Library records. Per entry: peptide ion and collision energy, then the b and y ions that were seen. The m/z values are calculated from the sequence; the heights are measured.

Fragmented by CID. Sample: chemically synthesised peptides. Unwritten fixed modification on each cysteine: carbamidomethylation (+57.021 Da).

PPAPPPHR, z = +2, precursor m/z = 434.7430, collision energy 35
175.119 27 y1
195.113 15 b2
266.150 29 b3
302.172 100 y5++
312.178 5 y2
363.203 7 b4
386.217 73 y7++
409.231 14 y3
460.255 10 b5
506.283 21 y4
557.308 4 b6
603.336 74 y5
674.373 31 y6
694.367 23 b7
771.426 25 y7

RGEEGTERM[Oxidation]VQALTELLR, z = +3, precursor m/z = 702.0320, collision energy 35
201.147 1 y3++
214.130 1 b2
265.122 1 b5++
265.668 1 y4++
288.203 1 y2
316.192 1 y5++
343.172 1 b3
380.167 1 b7++
401.287 1 y3
408.253 1 y7++
458.218 1 b8++
472.215 1 b4
472.282 1 y8++
529.237 1 b5
530.330 1 y4
531.735 1 b9++
581.269 1 b10++
595.334 1 y10++
630.284 1 b6
631.377 1 y5
645.299 1 b11++
673.385 2 y11++
680.817 100 b12++
737.359 1 b13++
737.906 1 y12++
744.461 1 y6
759.327 1 b7
788.430 1 y13++
815.499 1 y7
816.941 1 y14++
852.404 2 b15++
881.462 1 y15++
908.947 1 b16++
915.428 1 b8
943.557 1 y8
945.983 1 y16++
965.489 2 b17++
974.494 1 y17++
1042.625 1 y9
1062.463 1 b9
1161.532 1 b10
1189.661 1 y10
1289.590 1 b11

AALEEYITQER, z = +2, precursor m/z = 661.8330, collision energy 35
256.166 5 b3
304.162 27 y2
385.208 10 b4
405.211 1 y6++
432.220 39 y3
469.733 2 y7++
514.251 18 b5
533.268 100 y4
534.254 26 y8++
590.796 44 y9++
626.314 3 y10++
646.352 47 y5
677.314 25 b6
790.398 57 b7
809.415 55 y6
891.446 22 b8
938.458 45 y7
1019.504 21 b9
1067.500 23 y8
1148.547 10 b10
1180.584 3 y9
1251.622 1 y10

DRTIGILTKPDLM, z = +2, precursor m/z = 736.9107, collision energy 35
263.142 4 y2
272.135 1 b2
373.183 2 b3
378.169 1 y3
385.232 1 b7++
409.228 2 y7++
435.756 1 b8++
475.222 39 y4
486.267 4 b4
494.281 1 y9++
499.803 1 b9++
543.289 3 b5
548.330 8 b10++
550.823 1 y10++
603.317 10 y5
605.843 53 b11++
656.373 38 b6
662.385 10 b12++
679.397 48 y12++
704.365 9 y6
769.457 33 b7
817.449 11 y7
870.504 28 b8
930.533 1 y8
987.554 3 y9
998.599 100 b9
1095.652 1 b10
1100.638 1 y10
1201.686 2 y11
1210.679 1 b11
1323.763 1 b12

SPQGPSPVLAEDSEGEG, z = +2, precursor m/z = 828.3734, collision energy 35
262.103 5 y3
313.151 4 b3
370.172 6 b4
391.146 4 y4
467.225 3 b5
478.178 5 y5
554.257 21 b6
593.205 17 y6
651.310 2 b7
722.247 33 y7
750.378 100 b8
793.285 43 y8
863.462 69 b9
906.369 57 y9
934.499 67 b10
1005.437 1 y10
1063.542 49 b11
1102.490 17 y11
1178.569 21 b12
1189.522 1 y12
1265.601 14 b13
1286.575 4 y13
1343.596 13 y14
1394.643 36 b14
1451.665 8 b15